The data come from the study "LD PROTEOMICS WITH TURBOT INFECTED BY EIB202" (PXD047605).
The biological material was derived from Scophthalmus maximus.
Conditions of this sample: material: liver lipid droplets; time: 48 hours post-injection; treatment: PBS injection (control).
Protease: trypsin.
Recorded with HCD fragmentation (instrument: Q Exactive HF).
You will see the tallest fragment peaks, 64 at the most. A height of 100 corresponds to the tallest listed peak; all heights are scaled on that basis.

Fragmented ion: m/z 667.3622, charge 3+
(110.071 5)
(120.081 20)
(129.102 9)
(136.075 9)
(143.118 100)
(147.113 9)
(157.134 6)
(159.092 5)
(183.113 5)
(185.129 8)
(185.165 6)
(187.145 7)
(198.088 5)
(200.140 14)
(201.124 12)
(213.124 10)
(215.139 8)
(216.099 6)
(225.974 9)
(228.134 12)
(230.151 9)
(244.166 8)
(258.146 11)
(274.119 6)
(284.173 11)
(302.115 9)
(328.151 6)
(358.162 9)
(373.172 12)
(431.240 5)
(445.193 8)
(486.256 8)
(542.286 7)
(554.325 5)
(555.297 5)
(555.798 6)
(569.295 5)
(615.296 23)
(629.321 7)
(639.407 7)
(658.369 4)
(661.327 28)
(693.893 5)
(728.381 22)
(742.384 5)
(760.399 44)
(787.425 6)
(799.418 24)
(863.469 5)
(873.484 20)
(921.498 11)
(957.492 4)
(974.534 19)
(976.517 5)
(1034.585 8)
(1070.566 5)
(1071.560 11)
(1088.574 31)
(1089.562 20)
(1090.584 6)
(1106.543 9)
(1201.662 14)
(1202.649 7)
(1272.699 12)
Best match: [Carbamidomethyl]-LSDLELAINTLVTEFHK 0.65 or LSD[Carbamidomethyl]LELAINTLVTEFHK 0.10
Same sequence; the site is what is uncertain.
Measured neutral mass: 1999.065 Da
Assigned peaks for the leading candidate:
143.118 a1
760.399 y6
1088.574 y9
661.327 y5
799.418 b7
615.296 b5
728.381 b6
120.081 Imm-F
873.484 y7
974.534 y8
200.140 IN-CO internal
1201.662 y10
201.124 VT internal
373.172 b3
1272.699 y11
228.134 IN internal
284.173 y2
258.146 b2
1071.560 y9-NH3
358.162 DLE internal
147.113 y1
129.102 y1-H2O
230.151 a2
445.193 SDLE internal
185.129 LA internal
215.139 TL internal
486.256 b4
187.145 TL-CO internal
216.099 NT internal
157.134 LA-CO internal
431.240 y3
742.384 y6-H2O
863.469 y15-NH3++
110.071 Imm-H
183.113 VT-H2O internal
1070.566 y9-H2O
198.088 NT-H2O internal